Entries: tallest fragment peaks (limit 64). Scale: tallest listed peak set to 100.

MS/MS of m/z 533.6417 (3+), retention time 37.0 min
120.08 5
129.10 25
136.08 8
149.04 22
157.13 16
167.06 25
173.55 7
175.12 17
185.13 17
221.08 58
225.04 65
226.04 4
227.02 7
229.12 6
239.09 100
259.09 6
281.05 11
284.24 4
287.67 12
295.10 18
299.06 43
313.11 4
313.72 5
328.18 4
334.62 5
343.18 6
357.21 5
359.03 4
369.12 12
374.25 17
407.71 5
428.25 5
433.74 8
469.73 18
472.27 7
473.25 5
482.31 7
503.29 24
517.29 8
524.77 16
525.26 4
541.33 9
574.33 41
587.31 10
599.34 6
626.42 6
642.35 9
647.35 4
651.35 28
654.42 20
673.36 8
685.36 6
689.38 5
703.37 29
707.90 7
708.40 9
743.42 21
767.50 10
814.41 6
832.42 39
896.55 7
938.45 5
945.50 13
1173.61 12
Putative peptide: IAIKDLLEEAEAKR - 99%
Mods: none | Elemental formula: C70H123N19O23 | Error: -0.4 ppm | Order not shown by the fragments: A12-K13
Explained peaks:
157.13,a2
175.12,y1
185.13,b2
229.12,int DL
259.09,int EE
287.67,y5++
343.18,y6-H2O++
357.21,int IKD
374.25,y3
407.71,y7-H2O++
428.25,int AIKD
472.27,y12+++
473.25,y8++
503.29,y4
541.33,b5
574.33,y5
587.31,y10++
626.42,a6
642.35,y11-H2O++
651.35,y11++
654.42,b6
685.36,y6-H2O
703.37,y6
707.90,y12++
708.40,y12++ isotope
743.42,y13++
767.50,b7
814.41,y7-H2O
832.42,y7
896.55,b8
945.50,y8
1173.61,y10

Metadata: The enzyme used for digestion was trypsin. The data come from Orbitrap Fusion.